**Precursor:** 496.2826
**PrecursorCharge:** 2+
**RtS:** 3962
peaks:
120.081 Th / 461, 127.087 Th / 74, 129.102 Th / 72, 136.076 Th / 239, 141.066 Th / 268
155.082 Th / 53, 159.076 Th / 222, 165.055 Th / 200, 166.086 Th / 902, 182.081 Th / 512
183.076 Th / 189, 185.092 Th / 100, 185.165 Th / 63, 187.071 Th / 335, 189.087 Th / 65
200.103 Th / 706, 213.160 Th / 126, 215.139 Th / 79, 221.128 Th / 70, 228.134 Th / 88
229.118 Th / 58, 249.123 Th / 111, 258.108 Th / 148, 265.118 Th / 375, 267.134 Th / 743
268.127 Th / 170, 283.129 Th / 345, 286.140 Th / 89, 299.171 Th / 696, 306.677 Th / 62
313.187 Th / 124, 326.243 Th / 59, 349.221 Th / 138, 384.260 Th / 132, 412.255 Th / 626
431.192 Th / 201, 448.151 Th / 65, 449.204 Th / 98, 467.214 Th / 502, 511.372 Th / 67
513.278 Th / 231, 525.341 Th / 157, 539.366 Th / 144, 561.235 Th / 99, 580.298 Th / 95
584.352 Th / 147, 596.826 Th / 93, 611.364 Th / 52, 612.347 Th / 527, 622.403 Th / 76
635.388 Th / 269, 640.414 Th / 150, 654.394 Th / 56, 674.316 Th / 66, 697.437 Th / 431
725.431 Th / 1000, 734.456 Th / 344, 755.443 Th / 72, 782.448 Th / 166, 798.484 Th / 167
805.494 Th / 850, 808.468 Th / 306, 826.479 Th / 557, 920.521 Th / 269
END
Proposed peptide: ADAVRVITF, probability 0.99
PTMs: none | Chemical formula: C45H74N12O13 | Calculated mass: 990.5498 Da | Error: +0.8 ppm | Bonds covered: 8 of 8 | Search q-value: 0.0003 | Protein match: Laminin subunit alpha-2 (LAMA2, P24043) | Position in protein: 2291-2299
Ion assignments: 166.086 (y1) | 267.134 (y2) | 635.388 (y5) | 734.456 (y6) | 805.494 (y7) | 920.521 (y8) | 187.071 (b2) | 258.108 (b3) | 513.278 (b5) | 612.347 (b6) | 306.677 (b6++) | 725.431 (b7) | 826.479 (b8) | 249.123 (y2-H2O) | 808.468 (b8-H2O) | 159.076 (a2) | 584.352 (a6) | 697.437 (a7) | 798.484 (a8) | 185.165 (int(VI-CO)) | 213.160 (int(VI)) | 215.139 (int(IT)) | 286.140 (int(DAV)) | 120.081 (F immonium)

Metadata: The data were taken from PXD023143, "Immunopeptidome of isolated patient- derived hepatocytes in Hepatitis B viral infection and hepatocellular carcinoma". The sample was sourced from Homo sapiens. Recorded for this sample: extract: HLA-I bound peptides (immunoprecipitation). No protease digestion was performed before the peptides were measured. Acquisition details: instrument Orbitrap Fusion Lumos, fragmentation HCD.